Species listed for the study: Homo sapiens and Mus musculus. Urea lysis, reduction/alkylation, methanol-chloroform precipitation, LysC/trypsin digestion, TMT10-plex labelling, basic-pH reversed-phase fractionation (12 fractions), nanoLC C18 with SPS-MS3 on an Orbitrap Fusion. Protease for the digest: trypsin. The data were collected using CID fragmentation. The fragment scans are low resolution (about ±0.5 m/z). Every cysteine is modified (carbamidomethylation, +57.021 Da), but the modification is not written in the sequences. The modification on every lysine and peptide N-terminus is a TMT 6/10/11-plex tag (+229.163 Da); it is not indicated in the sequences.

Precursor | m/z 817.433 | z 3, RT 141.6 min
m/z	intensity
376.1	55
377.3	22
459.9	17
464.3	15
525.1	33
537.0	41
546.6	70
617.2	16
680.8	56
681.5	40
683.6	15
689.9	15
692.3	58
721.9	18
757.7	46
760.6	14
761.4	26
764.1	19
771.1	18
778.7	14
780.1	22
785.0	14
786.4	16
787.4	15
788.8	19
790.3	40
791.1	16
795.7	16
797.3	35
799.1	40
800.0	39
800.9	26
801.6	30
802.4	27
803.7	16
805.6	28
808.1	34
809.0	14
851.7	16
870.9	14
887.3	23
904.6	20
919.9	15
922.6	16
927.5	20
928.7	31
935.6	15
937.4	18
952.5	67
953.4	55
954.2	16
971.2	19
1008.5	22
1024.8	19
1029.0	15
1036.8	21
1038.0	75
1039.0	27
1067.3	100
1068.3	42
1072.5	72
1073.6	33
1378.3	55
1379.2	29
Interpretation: WSNM(ox)ATMPTLPETQAGIK
Conf.: leaning
Runners-up: WSNMATM(ox)PTLPETQAGIK - doubtful
Neutral mass: 2449.277 Da
Peak assignments for the leading candidate: [(376.1, "y1"), (617.2, "b3 or y4"), (680.8, "b10-H2O++"), (689.9, "b10++"), (692.3, "y11++"), (757.7, "y12++"), (808.1, "y13++"), (1029.0, "b17-H2O++"), (1038.0, "b17++"), (1067.3, "b7"), (1068.3, "b7 isotope"), (1072.5, "y8"), (1073.6, "y8 isotope")]